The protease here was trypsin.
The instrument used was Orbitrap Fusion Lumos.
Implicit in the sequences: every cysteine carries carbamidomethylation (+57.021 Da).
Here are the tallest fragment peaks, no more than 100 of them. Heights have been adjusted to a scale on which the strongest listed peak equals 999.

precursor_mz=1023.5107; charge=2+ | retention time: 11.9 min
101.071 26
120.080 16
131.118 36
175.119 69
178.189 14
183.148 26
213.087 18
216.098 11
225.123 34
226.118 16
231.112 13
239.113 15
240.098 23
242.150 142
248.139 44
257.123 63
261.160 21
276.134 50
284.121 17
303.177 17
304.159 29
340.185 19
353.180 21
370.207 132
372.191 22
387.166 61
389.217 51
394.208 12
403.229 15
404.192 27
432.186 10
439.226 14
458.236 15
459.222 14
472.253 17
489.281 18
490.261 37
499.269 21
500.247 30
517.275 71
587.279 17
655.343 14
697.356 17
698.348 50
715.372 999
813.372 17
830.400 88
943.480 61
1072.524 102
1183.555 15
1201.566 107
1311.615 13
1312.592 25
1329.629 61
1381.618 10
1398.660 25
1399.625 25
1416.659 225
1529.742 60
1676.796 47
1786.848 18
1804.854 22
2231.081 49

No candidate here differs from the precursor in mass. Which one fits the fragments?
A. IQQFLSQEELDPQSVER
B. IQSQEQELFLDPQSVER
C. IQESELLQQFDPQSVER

A
b and y ions that find a matching peak: 17 for A, 10 for B and 9 for C.

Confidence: 99%
Peak annotations: Q immonium (101.071) | F immonium (120.080) | y1 (175.119) | int DP (213.087) | int SQ (216.098) | b2-NH3 (225.123) | int PQ (226.118) | b2 (242.150) | int QF-CO (248.139) | int QQ (257.123) | int FL (261.160) | int QF (276.134) | y2 (304.159) | b3-NH3 (353.180) | b3 (370.207) | int QFL (389.217) | y3 (403.229) | int QQF (404.192) | y4-H2O (472.253) | a4 (489.281) | y4 (490.261) | b4-H2O (499.269) | b4-NH3 (500.247) | b4 (517.275) | y6-H2O (697.356) | y6-NH3 (698.348) | y6 (715.372) | y7-NH3 (813.372) | y7 (830.400) | y8 (943.480) | y9 (1072.524) | y10-H2O (1183.555) | y10 (1201.566) | y11-H2O (1311.615) | y11-NH3 (1312.592) | y11 (1329.629) | y12-H2O (1398.660) | y12-NH3 (1399.625) | y12 (1416.659) | y13 (1529.742) | y14 (1676.796) | y15-H2O (1786.848) | y15 (1804.854)